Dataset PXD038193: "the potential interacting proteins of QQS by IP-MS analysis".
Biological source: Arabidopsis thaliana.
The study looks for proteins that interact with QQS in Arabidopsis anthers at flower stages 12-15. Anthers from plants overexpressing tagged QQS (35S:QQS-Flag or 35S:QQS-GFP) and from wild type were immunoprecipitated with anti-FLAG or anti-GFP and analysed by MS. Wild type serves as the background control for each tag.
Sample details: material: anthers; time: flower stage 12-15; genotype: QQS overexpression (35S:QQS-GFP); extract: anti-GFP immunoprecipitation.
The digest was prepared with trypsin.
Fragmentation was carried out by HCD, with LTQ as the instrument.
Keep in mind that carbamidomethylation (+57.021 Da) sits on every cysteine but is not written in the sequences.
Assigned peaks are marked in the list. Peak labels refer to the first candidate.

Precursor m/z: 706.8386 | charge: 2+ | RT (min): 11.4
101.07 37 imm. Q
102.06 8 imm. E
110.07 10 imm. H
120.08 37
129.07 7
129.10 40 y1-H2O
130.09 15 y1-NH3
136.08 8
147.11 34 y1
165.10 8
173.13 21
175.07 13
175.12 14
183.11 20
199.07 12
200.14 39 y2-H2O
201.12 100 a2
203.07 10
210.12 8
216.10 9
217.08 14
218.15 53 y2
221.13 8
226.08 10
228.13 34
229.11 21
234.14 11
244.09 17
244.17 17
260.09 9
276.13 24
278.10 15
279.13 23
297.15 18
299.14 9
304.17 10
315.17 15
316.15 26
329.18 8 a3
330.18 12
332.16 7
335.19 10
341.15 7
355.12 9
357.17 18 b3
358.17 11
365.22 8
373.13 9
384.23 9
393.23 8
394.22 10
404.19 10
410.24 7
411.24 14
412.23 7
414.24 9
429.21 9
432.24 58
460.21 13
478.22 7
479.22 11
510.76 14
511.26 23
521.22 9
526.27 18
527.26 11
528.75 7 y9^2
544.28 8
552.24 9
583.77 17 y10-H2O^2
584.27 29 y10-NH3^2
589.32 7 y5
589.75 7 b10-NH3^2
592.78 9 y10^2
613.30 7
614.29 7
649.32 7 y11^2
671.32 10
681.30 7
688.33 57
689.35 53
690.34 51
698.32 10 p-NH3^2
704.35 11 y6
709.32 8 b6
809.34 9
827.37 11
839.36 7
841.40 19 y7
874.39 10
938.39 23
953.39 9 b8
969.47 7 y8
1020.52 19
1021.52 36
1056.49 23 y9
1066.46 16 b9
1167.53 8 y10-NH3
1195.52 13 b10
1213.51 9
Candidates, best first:
1) DIQSQHDELEAK	0.99
Calculated monoisotopic mass: 1411.6579 Da; Mass error: +3.3 ppm; Neutral mass: 1411.663 Da; Order not shown by the fragments: none